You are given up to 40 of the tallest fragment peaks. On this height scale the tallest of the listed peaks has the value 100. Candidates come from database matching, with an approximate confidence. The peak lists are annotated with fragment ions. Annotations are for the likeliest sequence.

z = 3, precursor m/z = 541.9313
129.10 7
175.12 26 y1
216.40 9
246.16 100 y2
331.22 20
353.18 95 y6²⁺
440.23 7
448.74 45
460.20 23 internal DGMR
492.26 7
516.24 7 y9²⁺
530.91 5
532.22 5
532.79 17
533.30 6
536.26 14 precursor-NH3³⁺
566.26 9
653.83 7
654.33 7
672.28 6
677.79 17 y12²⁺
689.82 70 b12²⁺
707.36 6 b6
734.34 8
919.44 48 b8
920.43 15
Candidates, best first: {"LRGHENPDGMRDAR": "90%"}
PTMs: none
Elemental formula: C64H106N26O22S
Monoisotopic mass: 1622.7696 Da
Explained intensity: 69%
Protein match: Phosphoserine phosphatase (serB, Q0RS21)
Taxon: Frankia alni
Observed mass: 1622.772 Da
Residues whose order the peaks leave open: L1-R2, G3-E5, P7-D8, G9-D12

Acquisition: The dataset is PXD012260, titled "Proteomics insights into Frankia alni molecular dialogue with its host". The sample derives from Frankia alni ACN14a. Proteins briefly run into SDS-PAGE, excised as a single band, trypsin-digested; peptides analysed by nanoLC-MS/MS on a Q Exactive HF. Conditions of this sample: strain: ACN14a. The sample was digested using trypsin.